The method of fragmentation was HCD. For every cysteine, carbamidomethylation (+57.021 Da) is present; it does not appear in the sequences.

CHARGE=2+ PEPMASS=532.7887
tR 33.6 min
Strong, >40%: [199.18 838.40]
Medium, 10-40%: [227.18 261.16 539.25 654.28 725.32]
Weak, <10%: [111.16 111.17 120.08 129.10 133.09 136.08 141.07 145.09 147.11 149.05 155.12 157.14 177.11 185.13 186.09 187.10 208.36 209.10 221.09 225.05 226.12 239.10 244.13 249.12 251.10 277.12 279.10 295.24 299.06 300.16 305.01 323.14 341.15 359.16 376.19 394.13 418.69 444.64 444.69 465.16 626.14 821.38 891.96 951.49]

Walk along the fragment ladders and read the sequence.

Neutral mass 1063.563 Da (precursor m/z 532.7887, 2+).

The y series is read from the C-terminus and starts from water plus a proton (19.018):
y1 147.11: +128.09 = K
y2 261.16: +114.05 = N
y3 376.19: +115.03 = D
y4 539.25: +163.06 = Y
y5 654.28: +115.03 = D
y6 725.32: +71.04 = A
y7 838.40: +113.08 = L/I
y8 951.49: +113.09 = L/I
The gap from the last y ion to the whole peptide (MH+) is 113.08, which corresponds to L/I

Answer: the peptide is IIIADYDNK, with calculated mass 1063.555 Da. The masses do not tell L from I, so that choice is not read from the ladders.

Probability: 0.99
Annotation: 129.10 (y1-H2O); 136.08 (imm Y); 147.11 (y1); 157.14 (IA-CO internal); 185.13 (IA internal); 199.18 (a2); 227.18 (b2); 244.13 (y2-NH3); 251.10 (DY-CO internal); 261.16 (y2); 279.10 (DY internal); 300.16 (IAD internal); 359.16 (y3-NH3); 376.19 (y3); 394.13 (DYD internal); 465.16 (ADYD internal); 539.25 (y4); 654.28 (y5); 725.32 (y6); 821.38 (y7-NH3); 838.40 (y7); 951.49 (y8)